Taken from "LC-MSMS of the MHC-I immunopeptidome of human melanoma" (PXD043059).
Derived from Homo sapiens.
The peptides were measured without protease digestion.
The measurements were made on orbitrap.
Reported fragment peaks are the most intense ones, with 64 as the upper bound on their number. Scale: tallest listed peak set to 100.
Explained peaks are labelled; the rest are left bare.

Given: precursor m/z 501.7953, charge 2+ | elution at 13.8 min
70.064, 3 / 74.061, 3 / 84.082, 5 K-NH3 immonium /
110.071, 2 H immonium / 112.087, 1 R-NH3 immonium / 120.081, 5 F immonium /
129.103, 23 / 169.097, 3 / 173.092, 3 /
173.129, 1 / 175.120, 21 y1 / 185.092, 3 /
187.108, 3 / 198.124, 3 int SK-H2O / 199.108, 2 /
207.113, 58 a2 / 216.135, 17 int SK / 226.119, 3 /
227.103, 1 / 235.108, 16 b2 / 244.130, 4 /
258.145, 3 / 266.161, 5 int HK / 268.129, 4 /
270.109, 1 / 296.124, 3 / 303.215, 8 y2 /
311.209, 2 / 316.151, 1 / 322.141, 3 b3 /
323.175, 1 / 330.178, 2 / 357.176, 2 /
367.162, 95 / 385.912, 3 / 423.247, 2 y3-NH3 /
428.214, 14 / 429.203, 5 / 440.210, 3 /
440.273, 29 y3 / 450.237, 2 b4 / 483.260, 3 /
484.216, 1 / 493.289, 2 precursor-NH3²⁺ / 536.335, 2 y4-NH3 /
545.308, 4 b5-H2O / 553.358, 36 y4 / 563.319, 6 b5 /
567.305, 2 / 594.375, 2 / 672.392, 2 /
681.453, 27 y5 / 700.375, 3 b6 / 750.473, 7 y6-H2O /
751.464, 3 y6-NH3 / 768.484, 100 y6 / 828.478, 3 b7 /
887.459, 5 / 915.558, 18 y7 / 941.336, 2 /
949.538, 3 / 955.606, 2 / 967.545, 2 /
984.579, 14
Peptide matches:
#1 SFSKIHKR | 99%
PTMs: none
Molecular formula: C45H75N15O11
Theoretical neutral mass: 1001.5770 Da
Precursor mass error: -1.0 ppm
Intensity explained: 63%
Backbone bonds with an ion: 7 of 7
Protein: Zinc finger protein 644 (ZNF644, Q9H582)
Measured neutral mass: 1001.576 Da